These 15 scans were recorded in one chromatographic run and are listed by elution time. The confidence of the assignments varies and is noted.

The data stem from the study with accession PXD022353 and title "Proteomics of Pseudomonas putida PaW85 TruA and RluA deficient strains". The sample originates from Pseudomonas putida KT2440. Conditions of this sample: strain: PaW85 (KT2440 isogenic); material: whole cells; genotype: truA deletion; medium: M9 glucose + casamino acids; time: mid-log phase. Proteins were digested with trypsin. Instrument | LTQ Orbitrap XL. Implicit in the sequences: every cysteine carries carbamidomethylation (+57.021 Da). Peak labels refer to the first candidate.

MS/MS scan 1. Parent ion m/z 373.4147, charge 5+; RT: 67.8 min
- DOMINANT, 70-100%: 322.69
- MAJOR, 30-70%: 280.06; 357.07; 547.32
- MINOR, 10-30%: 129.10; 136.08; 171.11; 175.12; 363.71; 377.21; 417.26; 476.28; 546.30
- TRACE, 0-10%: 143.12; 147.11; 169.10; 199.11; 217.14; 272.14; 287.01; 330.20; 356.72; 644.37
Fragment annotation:
- y1 +R, 175.12
- y4 +GGK, 417.26
- y5 +E, 546.30
- y6 2+ +L, 330.20
- b6 2+, 356.72
- immonium Y, 136.08
Sequences that fit:
#1 LKHHPVISQYLEGGKR via the M+1 peak 0.90

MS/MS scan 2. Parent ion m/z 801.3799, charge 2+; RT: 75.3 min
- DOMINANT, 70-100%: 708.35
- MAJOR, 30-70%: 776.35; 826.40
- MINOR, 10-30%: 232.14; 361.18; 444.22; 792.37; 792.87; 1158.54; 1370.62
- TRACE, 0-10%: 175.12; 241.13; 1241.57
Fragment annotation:
- y1 +R, 175.12
- y2 +G, 232.14
- y3 +E, 361.18
- y7, 776.35
- y11, 1158.54
- y13 2+ +TR, 708.35
- b4, 444.22
- b8, 826.40
- b12, 1241.57
- b13 +E, 1370.62
- p-H2O 2+, 792.37
- p-NH3 2+, 792.87
Sequences that fit:
#1 GETRPVADNATEEGR 0.90

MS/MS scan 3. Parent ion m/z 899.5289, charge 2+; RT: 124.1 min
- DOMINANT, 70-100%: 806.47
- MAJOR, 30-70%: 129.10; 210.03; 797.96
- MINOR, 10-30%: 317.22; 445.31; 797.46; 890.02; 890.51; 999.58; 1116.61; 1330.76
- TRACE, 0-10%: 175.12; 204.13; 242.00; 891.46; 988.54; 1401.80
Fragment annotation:
- y2 +GK, 204.13
- y3 +L, 317.22
- y4 +K, 445.31
- y9, 988.54
- y10 +K, 1116.61
- y12 +TI, 1330.76
- y13 +A, 1401.80
- y15 2+ +PI, 806.47
- b15 2+, 797.46
- y1-H2O, 129.10
- y15-NH3 2+, 797.96
- p-H2O 2+, 890.02
- p-NH3 2+, 890.51
Sequences that fit:
#1 GKPIATIKDELADKLGK via the M+1 peak 0.99

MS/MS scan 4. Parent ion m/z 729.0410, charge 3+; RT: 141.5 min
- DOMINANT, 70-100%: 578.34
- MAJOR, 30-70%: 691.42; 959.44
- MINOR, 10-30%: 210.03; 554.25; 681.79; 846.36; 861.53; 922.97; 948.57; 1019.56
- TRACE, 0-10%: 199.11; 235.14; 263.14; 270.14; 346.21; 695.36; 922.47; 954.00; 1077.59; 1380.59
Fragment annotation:
- y5, 578.34
- y6 +L, 691.42
- y6 2+, 346.21
- y8 +GL, 861.53
- y10 +ES, 1077.59
- y17 2+, 922.47
- b2 +TP, 199.11
- b3 +A, 270.14
- b11 2+, 554.25
- b14 +ESG, 1380.59
- y13-H2O 2+, 695.36
- b14-H2O 2+, 681.79
- y17 2+ isotope, 922.97
Sequences that fit:
#1 TPAAHEGLNTDESGLLGAFRK via the M+1 peak 0.90

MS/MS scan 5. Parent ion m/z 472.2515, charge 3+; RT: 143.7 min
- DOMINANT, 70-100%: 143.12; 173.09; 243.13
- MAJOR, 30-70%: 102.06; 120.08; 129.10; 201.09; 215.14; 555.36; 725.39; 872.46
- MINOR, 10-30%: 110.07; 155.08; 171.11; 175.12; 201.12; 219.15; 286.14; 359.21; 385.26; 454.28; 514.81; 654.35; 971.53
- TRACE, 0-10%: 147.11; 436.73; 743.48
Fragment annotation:
- y1 +K, 147.11
- y4 +HGL, 454.28
- y6 +AE, 654.35
- y7 +A, 725.39
- y8 +F, 872.46
- y8 2+, 436.73
- y9 +V, 971.53
- b2 +AE, 201.09
- y1-H2O, 129.10
- a2, 173.09
- internal-GL-CO, 143.12
- internal-GL, 171.11
- internal-EL-CO, 215.14
- internal-EL, 243.13
- immonium E, 102.06
- immonium H, 110.07
- immonium F, 120.08
Sequences that fit:
#1 AELEVFAAEHGLK via the M+1 peak 0.99

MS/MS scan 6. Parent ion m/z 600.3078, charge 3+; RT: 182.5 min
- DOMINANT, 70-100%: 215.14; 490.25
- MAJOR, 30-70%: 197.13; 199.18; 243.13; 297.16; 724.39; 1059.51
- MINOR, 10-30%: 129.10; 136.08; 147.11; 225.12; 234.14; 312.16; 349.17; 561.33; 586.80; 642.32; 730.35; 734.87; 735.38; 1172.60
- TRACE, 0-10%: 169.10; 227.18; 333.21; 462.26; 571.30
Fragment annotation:
- y1 +K, 147.11
- y3 +SD, 349.17
- y4 +L, 462.26
- y6 +MH, 730.35
- y9 +SEL, 1059.51
- y10 +I, 1172.60
- y10 2+, 586.80
- y13 2+ +PAQ, 734.87
- y13 3+, 490.25
- b2 +EL, 243.13
- y1-H2O, 129.10
- y11-NH3 2+, 642.32
- b2-H2O, 225.12
- b3-H2O, 312.16
- a2, 215.14
- internal-PA, 169.10
- internal-PAQ, 297.16
Sequences that fit:
#1 ELSPAQISELMHLSDK via the M+1 peak 0.98

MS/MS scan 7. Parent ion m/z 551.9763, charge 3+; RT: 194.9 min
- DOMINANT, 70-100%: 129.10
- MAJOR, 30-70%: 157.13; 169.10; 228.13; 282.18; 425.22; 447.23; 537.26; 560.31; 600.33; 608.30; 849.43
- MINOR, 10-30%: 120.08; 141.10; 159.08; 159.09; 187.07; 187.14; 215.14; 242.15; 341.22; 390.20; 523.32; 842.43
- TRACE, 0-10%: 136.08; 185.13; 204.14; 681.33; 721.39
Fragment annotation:
- y5, 681.33
- y7 +PA, 849.43
- y7 2+, 425.22
- b2 +LQ, 242.15
- b5 +PAL, 523.32
- y1-H2O, 129.10
- immonium Y, 136.08
- immonium W, 159.09
Sequences that fit:
#1 LQPALPALPAAWYNK via the M+1 peak 0.85

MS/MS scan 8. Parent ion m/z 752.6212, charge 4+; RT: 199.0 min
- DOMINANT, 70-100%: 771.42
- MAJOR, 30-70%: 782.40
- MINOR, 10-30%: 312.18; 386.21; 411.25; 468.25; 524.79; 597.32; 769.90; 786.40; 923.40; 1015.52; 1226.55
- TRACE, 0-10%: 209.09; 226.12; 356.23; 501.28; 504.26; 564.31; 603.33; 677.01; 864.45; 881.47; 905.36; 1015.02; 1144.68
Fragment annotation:
- y2 +HR, 312.18
- y3 +V, 411.25
- y4 +W, 597.32
- y6 +GQ, 782.40
- y7 +V, 881.47
- y10 +DDD, 1226.55
- y15 2+, 923.40
- b3 +NKL, 356.23
- b8 2+, 468.25
- b9 2+ +L, 524.79
- b13 2+, 769.90
- y7-NH3, 864.45
- b2-NH3, 226.12
Sequences that fit:
#1 NKLLEAHELIFDDLEDDDVGQWVHR via the M+1 peak 0.90

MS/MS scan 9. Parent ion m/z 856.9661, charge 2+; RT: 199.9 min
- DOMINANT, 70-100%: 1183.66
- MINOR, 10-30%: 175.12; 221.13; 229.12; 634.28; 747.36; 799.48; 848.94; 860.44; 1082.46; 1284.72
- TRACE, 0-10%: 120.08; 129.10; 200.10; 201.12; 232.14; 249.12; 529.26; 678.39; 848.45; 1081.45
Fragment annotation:
- y1 +R, 175.12
- y2 +G, 232.14
- y6, 634.28
- y7 +I, 747.36
- y8 +L, 860.44
- y11 +PLL, 1183.66
- y12 +T, 1284.72
- b2 +LD, 229.12
- b5 +AQT, 529.26
- a2, 201.12
- internal-AQ, 200.10
Sequences that fit:
#1 LDAQTPLLLITADDGR via the M+1 peak 0.99

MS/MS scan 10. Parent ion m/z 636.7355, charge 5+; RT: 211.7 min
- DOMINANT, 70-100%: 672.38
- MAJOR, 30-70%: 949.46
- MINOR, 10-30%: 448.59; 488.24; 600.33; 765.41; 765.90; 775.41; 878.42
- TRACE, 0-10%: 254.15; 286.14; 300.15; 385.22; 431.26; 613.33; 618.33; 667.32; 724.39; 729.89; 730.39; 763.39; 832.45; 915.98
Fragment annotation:
- y3 +THK, 385.22
- y5 +ID, 613.33
- y12 2+, 672.38
- y12 3+, 448.59
- y13 2+ +D, 729.89
- y14 2+ +A, 765.41
- y17 2+ +STL, 915.98
- b6, 600.33
- b7 +Y, 763.39
- b8 +D, 878.42
- b9 +A, 949.46
- internal-PGV, 254.15
- internal-LGD, 286.14
- internal-DAL, 300.15
- internal-PGVVQH, 618.33
- y13 2+ isotope, 730.39
- y14 2+ isotope, 765.90
Sequences that fit:
#1 KIATGEYDALGDISTLADPGVVQHLIDTHK via the M+2 peak 0.90

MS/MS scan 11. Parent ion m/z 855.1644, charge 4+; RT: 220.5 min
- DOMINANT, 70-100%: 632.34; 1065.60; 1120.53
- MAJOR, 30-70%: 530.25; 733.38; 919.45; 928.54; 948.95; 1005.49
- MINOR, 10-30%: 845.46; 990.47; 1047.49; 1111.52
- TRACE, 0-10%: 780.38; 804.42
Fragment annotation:
- y6, 632.34
- y7 +T, 733.38
- y8 +A, 804.42
- y9 +D, 919.45
- b18 2+, 948.95
- b19 2+ +I, 1005.49
- b21 2+ +TE, 1120.53
- b30 3+, 1047.49
- b21-H2O 2+, 1111.52
Sequences that fit:
#1 DANSTEFDRNSGHPVVGLITEWADATGAVETR via the M+2 peak 0.90

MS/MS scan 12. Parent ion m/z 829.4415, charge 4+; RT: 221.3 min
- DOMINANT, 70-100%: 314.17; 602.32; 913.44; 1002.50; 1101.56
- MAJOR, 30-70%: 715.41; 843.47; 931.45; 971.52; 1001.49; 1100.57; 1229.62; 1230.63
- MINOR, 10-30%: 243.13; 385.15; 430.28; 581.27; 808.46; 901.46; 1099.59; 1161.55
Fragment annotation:
- y4, 430.28
- y6 +GD, 602.32
- y7 +L, 715.41
- y8 +Q, 843.47
- y9 +Q, 971.52
- y10 +Q, 1099.59
- b3 +DVV, 314.17
Sequences that fit:
#1 DVVPSVYNALKVQGAETTLEVQQQLGDGVVR via the M+2 peak 0.30
#2 DVVPNVYSALKVQGAETTLEVQQQLGDGVVR via the M+2 peak 0.20
More than one sequence is compatible with the scan.

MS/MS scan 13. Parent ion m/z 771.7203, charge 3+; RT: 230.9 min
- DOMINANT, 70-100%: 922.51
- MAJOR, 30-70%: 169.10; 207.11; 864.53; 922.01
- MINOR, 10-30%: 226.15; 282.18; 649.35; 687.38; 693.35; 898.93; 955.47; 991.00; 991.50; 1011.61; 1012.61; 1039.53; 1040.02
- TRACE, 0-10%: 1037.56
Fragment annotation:
- y5, 649.35
- y9, 1037.56
- y15 2+, 898.93
- y16 2+ +L, 955.47
- y17 2+ +A, 991.00
- y18 2+ +P, 1039.53
- y18 3+, 693.35
- a2, 207.11
- internal-PAL, 282.18
Sequences that fit:
#1 FSPALMNYVDHGLFAPYIEK via the M+1 peak 0.90

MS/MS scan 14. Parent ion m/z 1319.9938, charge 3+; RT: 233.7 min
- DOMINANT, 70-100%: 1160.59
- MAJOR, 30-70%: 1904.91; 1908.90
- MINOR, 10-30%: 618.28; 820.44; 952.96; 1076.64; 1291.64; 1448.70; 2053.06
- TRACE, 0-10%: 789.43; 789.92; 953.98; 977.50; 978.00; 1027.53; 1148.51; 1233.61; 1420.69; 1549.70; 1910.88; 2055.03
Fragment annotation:
- y10, 1233.61
- y12 +SQ, 1448.70
- y16, 1904.91
- y16 2+, 952.96
- b10, 1076.64
- b15 2+, 789.43
- b19 2+, 977.50
- b20 +V, 2053.06
- b19 2+ isotope, 978.00
Sequences that fit:
#1 AKVSLVHIVEPMAMAFGGDVPMDLSQLQQQQFDQAK via the M+1 peak 0.60

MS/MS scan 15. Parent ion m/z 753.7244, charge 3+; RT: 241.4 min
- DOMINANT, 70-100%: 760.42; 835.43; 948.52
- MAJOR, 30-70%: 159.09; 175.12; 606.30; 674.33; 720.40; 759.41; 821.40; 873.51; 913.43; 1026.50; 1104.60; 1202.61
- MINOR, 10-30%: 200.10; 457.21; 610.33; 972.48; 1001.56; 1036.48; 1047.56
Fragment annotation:
- y1 +R, 175.12
- y6, 720.40
- y7 +D, 835.43
- y8 +I, 948.52
- y9 +V, 1047.56
- y10 +G, 1104.60
- b7, 913.43
- b7 2+, 457.21
- b8 +L, 1026.50
- b10 2+ +QG, 606.30
- internal-AQ, 200.10
- immonium W, 159.09
Sequences that fit:
#1 DAQRQWQLQGVIDFGDLLR via the M+1 peak 0.80
#2 DQARQWQLQGVIDFGDLLR via the M+1 peak 0.10
More than one sequence is compatible with the scan.